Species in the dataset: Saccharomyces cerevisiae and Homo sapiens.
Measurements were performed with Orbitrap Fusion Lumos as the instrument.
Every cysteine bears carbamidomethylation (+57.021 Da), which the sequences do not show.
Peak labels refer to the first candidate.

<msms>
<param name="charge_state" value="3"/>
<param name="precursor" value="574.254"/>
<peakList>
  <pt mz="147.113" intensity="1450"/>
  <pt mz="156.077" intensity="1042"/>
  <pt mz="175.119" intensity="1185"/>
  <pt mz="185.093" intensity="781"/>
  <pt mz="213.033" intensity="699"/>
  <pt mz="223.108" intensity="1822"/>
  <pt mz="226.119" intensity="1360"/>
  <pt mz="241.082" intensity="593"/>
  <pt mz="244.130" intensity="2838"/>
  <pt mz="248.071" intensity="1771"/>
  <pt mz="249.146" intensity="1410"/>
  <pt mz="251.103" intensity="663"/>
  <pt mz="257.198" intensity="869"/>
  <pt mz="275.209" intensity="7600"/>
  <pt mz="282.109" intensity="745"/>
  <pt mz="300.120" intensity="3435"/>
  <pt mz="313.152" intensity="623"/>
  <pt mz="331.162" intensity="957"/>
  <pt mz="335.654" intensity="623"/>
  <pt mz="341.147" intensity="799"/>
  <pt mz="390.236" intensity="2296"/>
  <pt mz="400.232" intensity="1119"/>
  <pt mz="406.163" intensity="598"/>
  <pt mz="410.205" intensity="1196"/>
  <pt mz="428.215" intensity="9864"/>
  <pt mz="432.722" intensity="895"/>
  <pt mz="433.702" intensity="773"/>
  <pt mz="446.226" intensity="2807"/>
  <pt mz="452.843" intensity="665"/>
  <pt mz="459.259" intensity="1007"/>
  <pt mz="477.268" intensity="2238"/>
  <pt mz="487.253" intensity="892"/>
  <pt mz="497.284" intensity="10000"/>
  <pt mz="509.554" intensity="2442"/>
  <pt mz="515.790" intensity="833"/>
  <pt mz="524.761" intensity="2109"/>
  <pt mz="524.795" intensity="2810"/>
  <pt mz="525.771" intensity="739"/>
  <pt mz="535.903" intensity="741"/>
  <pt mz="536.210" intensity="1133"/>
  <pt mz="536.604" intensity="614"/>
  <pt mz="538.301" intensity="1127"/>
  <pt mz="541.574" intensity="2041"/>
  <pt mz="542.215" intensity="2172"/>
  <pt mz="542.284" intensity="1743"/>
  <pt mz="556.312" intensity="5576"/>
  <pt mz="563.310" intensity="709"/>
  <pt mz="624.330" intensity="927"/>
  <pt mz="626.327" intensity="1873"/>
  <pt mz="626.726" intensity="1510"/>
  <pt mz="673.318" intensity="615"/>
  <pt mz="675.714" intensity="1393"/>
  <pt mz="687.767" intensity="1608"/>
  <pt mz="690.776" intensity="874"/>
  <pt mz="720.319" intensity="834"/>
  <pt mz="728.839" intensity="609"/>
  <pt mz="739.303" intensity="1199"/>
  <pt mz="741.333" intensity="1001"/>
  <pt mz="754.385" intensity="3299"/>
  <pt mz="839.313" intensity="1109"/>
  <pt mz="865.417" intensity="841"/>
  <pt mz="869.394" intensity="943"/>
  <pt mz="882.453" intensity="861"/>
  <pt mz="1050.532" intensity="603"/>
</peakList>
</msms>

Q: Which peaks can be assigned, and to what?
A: 175.119 = y1; 248.071 = b2; 249.146 = y4++; 335.654 = b6-H3PO4++; 400.232 = y3; 432.722 = y7-H2O++; 497.284 = y4; 525.771 = y9++; 624.330 = y11-H3PO4++; 626.327 = y5; 673.318 = y11++; 728.839 = y12-NH3++; 741.333 = b7-H3PO4; 754.385 = y6; 839.313 = b7; 865.417 = y7-NH3; 869.394 = b8-H3PO4; 882.453 = y7; 1050.532 = y9

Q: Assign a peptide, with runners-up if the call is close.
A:
  SCQKS[+79.9663]PAQQEPPQR, probability 0.99

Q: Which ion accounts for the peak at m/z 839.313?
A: Ion b7 is the peak at m/z 839.313: the first 7 residues (SCQKSPA), charge 1+.

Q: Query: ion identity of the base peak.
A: What appears at m/z 497.284 is y4, namely the last 4 residues (PPQR), charge 1+.